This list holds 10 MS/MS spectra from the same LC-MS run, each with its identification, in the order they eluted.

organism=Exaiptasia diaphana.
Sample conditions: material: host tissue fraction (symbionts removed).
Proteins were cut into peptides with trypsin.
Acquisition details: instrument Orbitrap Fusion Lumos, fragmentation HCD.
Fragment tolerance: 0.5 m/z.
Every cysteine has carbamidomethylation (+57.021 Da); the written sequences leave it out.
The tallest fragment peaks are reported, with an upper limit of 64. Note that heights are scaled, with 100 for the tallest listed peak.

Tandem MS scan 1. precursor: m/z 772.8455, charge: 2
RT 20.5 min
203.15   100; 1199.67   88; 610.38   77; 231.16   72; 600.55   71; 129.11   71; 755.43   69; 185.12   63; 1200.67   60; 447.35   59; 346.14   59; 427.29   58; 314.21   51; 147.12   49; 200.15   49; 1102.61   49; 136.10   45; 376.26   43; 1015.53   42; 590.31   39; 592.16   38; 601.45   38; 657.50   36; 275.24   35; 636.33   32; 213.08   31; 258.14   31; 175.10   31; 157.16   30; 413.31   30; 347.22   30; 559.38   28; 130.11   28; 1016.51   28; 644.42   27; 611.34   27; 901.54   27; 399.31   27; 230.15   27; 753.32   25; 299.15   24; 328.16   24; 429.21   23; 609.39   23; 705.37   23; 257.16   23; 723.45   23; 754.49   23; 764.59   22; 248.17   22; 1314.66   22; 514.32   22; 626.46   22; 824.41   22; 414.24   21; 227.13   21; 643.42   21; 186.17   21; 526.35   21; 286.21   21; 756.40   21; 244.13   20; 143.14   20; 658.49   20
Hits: {"TEDPSNQYYATQK": "confident"}
Modified residues: none; Molecular formula: C66H97N17O26; Measured neutral mass: 1543.676 Da
Fragment ions: y1-H2O (129.11); Imm-Y (136.10); y1 (147.12); a2 (203.15); b2-H2O (213.08); b2 (231.16); y2-H2O (257.16); y2 (275.24); b3-H2O (328.16); b3 (346.14); y3 (376.26); y4-H2O (429.21); y4 (447.35); y10^2 (600.55); y5 (610.38); y5 M+1 (611.34); b6 (644.42); y7 (901.54); y8 (1015.53); y8 M+1 (1016.51); y9 (1102.61); y10 (1199.67); y10 M+1 (1200.67); y11 (1314.66)

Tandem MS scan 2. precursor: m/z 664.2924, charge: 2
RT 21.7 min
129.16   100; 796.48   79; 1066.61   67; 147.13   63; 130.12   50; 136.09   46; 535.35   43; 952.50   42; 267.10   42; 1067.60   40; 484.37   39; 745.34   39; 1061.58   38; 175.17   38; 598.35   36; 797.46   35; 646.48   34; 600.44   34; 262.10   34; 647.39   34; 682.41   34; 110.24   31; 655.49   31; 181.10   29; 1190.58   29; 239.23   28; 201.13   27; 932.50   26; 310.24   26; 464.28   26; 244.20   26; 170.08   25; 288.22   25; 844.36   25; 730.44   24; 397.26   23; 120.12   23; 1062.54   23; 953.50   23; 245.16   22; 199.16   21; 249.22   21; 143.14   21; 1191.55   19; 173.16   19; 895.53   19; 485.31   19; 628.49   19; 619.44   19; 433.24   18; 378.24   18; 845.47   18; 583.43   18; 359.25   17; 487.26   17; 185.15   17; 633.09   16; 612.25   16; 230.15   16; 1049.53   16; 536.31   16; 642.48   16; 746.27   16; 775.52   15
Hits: {"HEESDFVSSYK": "confident"}
Modified residues: none; Molecular formula: C58H82N14O22; Measured neutral mass: 1326.570 Da
Fragment ions: Imm-F (120.12); y1-H2O (129.16); Imm-Y (136.09); y1 (147.13); a2 (239.23); b2-H2O (249.22); b2 (267.10); y2 (310.24); b3-H2O (378.24); y3 (397.26); y4 (484.37); y5 (583.43); b5 (598.35); precursor-H2O^2 (655.49); y6 (730.44); b6 (745.34); b6 M+1 (746.27); b7 (844.36); y7 (845.47); y8 (932.50); y9 (1061.58); y9 M+1 (1062.54); y10 (1190.58); y10 M+1 (1191.55)

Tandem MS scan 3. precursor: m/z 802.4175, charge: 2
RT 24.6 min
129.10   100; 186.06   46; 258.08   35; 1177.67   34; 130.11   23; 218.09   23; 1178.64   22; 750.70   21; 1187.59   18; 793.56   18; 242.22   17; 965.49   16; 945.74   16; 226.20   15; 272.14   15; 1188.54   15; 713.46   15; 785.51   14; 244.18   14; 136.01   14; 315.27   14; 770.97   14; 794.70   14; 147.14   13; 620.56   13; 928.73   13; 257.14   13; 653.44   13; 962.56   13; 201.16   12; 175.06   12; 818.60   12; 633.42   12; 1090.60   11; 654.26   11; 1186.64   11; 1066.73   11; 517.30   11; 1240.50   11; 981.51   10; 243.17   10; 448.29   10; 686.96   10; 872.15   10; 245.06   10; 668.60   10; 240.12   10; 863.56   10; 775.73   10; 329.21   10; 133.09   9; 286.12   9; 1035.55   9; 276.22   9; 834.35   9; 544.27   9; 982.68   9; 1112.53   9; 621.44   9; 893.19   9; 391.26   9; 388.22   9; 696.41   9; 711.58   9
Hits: {"ANLKSDLNDANSTIK": "confident"}
Modified residues: none; Molecular formula: C66H114N20O26; Measured neutral mass: 1602.820 Da
Fragment ions: y1-H2O (129.10); y1 (147.14); b2 (186.06); y2-H2O (242.22); y4 (448.29); y5-H2O (544.27); y6 (633.42); y12^2 (653.44); precursor-H2O^2 (793.56); y10 (1090.60); y11 (1177.67); y11 M+1 (1178.64)

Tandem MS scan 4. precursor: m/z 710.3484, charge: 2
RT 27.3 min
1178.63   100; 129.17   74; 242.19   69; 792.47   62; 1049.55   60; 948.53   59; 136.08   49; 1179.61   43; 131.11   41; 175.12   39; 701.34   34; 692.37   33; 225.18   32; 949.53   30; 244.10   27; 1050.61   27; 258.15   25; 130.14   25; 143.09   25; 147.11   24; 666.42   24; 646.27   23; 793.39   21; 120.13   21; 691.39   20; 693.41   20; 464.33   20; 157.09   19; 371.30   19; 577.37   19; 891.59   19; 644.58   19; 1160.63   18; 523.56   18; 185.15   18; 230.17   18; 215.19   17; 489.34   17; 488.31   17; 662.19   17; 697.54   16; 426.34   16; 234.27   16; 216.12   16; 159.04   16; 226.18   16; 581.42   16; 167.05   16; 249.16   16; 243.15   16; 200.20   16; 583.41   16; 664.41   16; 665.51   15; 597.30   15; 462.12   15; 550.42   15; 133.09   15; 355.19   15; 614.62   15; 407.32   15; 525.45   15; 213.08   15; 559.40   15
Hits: {"LQETGVTNICER": "confident"}
Modified residues: only the fixed ones; Molecular formula: C57H98N18O22S; Measured neutral mass: 1418.682 Da
Fragment ions: y1-H2O (157.09); y1 (175.12); b2-NH3 (225.18); b2 (242.19); b3 (371.30); y3 (464.33); y9^2 (525.45); y4 (577.37); y5 (691.39); precursor-H2O^2 (701.34); y6 (792.47); y6 M+1 (793.39); y7 (891.59); y8 (948.53); y8 M+1 (949.53); y9 (1049.55); y9 M+1 (1050.61); y10-H2O (1160.63); y10 (1178.63); y10 M+1 (1179.61)

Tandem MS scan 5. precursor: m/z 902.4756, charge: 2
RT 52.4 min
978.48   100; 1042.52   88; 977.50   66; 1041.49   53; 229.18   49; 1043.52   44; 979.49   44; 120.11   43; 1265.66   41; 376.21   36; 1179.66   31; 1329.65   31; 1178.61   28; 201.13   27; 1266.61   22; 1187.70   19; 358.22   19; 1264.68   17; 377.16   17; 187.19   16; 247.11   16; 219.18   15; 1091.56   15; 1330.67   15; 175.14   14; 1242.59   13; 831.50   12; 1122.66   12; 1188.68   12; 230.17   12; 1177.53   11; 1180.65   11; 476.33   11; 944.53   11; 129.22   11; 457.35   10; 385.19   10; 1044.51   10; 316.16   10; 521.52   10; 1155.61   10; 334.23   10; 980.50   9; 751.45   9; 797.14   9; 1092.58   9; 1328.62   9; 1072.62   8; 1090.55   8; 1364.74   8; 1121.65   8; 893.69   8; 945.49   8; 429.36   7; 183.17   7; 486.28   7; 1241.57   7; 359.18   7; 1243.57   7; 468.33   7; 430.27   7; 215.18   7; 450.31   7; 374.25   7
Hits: {"TLSTTIDQINLQAETR": "probable"}
Modified residues: none; Molecular formula: C75H130N22O29; Measured neutral mass: 1802.937 Da
Fragment ions: y1 (175.14); a2 (187.19); b2 (215.18); b4-H2O (385.19); y4 (476.33); b5-H2O (486.28); y7 (831.50); precursor-H2O^2 (893.69); y8 (944.53); y9 (1072.62); y10 (1187.70); y10 M+1 (1188.68); b12 (1328.62)

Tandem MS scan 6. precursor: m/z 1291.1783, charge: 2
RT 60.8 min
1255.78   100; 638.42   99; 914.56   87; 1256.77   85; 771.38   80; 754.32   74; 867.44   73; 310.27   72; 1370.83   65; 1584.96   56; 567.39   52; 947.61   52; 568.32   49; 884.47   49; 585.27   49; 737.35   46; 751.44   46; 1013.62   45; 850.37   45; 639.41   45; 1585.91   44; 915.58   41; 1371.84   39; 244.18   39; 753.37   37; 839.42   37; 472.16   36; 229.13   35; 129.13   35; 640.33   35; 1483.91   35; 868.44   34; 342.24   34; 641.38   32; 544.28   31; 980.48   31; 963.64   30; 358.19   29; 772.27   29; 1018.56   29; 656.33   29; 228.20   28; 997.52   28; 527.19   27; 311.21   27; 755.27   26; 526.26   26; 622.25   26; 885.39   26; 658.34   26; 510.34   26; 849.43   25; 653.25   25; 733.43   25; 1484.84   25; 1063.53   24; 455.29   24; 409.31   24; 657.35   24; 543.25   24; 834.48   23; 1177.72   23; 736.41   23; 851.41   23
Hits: {"INNNEADLITLDGGKVYIAGTVYK": "confident"}
Modified residues: none; Molecular formula: C115H185N29O38; Measured neutral mass: 2580.342 Da
Fragment ions: y1-H2O (129.13); b2 (228.20); y2 (310.27); b3 (342.24); y3 (409.31); y4 (510.34); y5 (567.39); b5 (585.27); y6 (638.42); y6 M+1 (639.41); b6 (656.33); y7-H2O or y14-H2O^2 (733.43); y7 (751.44); b7-H2O (753.37); b7-NH3 (754.32); b7-NH3 M+1 (755.27); b7 (771.38); b7 M+1 (772.27); b16^2 (834.48); y16^2 (849.43); b8-NH3 (867.44); b8-NH3 M+1 (868.44); b8 (884.47); b8 M+1 (885.39); y8 (914.56); y8 M+1 (915.58); y18^2 (963.64); b9-NH3 (980.48); b9 (997.52); y9 (1013.62); y20^2 (1063.53); y22^2 (1177.72); y12 (1255.78); y12 M+1 (1256.77); y13 (1370.83); y13 M+1 (1371.84); y14 (1483.91); y14 M+1 (1484.84); y15 (1584.96); y15 M+1 (1585.91)

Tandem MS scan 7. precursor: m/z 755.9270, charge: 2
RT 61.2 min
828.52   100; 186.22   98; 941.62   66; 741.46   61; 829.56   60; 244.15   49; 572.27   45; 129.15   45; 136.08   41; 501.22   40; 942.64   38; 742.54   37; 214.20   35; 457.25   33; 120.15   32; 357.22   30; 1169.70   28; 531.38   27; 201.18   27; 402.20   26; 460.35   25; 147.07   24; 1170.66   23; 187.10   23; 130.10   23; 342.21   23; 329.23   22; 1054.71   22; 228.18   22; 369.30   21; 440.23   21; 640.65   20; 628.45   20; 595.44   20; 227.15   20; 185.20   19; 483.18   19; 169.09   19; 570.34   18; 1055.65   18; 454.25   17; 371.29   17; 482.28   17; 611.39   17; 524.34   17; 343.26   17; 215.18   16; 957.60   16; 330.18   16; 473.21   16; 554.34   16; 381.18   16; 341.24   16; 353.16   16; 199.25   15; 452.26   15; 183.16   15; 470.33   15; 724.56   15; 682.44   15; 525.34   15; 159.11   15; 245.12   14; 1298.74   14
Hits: {"NVQDLISPLAIEAK": "confident"}
Modified residues: none; Molecular formula: C67H115N17O22; Measured neutral mass: 1509.839 Da
Fragment ions: y1-H2O (129.15); y1 (147.07); a2 (186.22); y2-NH3 (201.18); b2 (214.20); y3-H2O (329.23); b3 (342.21); y7^2 (371.29); b4-NH3 (440.23); b4 (457.25); y4 (460.35); y5 (531.38); b5 (570.34); y7 (741.46); y7 M+1 (742.54); y8 (828.52); y8 M+1 (829.56); y9 (941.62); y9 M+1 (942.64); y10 (1054.71); y10 M+1 (1055.65); y11 (1169.70); y11 M+1 (1170.66)

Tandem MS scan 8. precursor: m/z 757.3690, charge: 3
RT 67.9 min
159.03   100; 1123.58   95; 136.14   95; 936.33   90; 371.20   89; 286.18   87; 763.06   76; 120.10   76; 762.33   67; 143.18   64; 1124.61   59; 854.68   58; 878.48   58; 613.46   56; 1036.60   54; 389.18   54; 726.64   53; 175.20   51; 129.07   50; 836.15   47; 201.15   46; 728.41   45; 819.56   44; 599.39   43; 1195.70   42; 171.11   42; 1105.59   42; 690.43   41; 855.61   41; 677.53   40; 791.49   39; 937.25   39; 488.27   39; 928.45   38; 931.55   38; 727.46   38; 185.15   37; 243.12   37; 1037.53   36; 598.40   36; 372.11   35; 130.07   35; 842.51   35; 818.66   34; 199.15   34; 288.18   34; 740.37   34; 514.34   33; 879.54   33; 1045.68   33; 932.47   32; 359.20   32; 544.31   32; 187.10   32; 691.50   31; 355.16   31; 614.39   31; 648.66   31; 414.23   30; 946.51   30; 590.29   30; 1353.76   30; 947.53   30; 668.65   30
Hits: {"DSWVFGAVDAVSGTSTTTEIAR": "confident"}
Modified residues: none; Molecular formula: C98H152N26O36; Measured neutral mass: 2269.085 Da
Fragment ions: Imm-F (120.10); Imm-W (159.03); y1 (175.20); y3 (359.20); b3-H2O (371.20); b3 (389.18); y4 or b4 (488.27); y6 (690.43); b15^2 (740.37); y7 (791.49); y17^2 (818.66); y8 (878.48); y8 M+1 (879.54); y10 (1036.60); y10 M+1 (1037.53); y11 (1123.58); y11 M+1 (1124.61)

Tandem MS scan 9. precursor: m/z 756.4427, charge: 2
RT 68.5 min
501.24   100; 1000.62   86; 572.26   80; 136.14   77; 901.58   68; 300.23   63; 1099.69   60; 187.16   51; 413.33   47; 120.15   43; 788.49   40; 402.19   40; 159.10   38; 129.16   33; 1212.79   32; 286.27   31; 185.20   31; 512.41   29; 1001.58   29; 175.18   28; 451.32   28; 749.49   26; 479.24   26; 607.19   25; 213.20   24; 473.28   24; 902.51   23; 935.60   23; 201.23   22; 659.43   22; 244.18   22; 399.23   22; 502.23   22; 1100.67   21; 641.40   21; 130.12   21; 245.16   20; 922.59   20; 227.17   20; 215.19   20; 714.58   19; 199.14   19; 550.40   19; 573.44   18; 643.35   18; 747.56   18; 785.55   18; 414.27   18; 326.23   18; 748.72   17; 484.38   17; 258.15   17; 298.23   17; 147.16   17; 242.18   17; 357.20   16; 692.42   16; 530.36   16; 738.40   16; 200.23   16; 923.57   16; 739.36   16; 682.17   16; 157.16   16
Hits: {"DAILVVLEELNKR": "confident"}
Modified residues: none; Molecular formula: C67H118N18O21; Measured neutral mass: 1510.871 Da
Fragment ions: y1-H2O (157.16); a2 (159.10); y1 (175.18); b2 (187.16); y2-NH3 (286.27); b3 (300.23); y3-H2O (399.23); b4 (413.33); b4 M+1 (414.27); y7^2 (451.32); a5 (484.38); y8^2 (501.24); b5 (512.41); y4 (530.36); y9^2 (550.40); y10^2 (607.19); y5-H2O (641.40); y5 (659.43); precursor-H2O^2 (747.56); y6 (788.49); y7 (901.58); y7 M+1 (902.51); y8 (1000.62); y8 M+1 (1001.58); y9 (1099.69); y9 M+1 (1100.67); y10 (1212.79)

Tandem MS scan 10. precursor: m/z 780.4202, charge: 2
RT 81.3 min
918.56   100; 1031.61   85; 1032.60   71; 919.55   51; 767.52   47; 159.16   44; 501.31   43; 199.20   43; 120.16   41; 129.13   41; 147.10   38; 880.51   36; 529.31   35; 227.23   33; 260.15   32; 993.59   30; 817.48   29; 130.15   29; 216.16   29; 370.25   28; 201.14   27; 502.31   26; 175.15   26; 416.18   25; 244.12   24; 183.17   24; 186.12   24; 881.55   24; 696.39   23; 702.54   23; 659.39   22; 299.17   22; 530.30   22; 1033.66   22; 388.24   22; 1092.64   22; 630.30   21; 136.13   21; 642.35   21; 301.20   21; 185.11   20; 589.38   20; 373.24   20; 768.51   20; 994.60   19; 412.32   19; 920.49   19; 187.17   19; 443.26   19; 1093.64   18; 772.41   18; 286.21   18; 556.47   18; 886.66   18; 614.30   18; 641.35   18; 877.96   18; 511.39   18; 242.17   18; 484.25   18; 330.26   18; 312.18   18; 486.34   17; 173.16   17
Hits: {"IGDGWITDLSELIK": "confident"}
Modified residues: none; Molecular formula: C71H114N16O23; Measured neutral mass: 1558.826 Da
Fragment ions: y1-H2O (129.13); y1 (147.10); Imm-W (159.16); y2-H2O (242.17); y2 (260.15); b3 (286.21); y3 (373.24); y4 (502.31); b5 (529.31); y5 (589.38); a6 (614.30); b6 (642.35); y6 (702.54); y7 (817.48); y8 (918.56); y8 M+1 (919.55); y9 (1031.61); y9 M+1 (1032.60)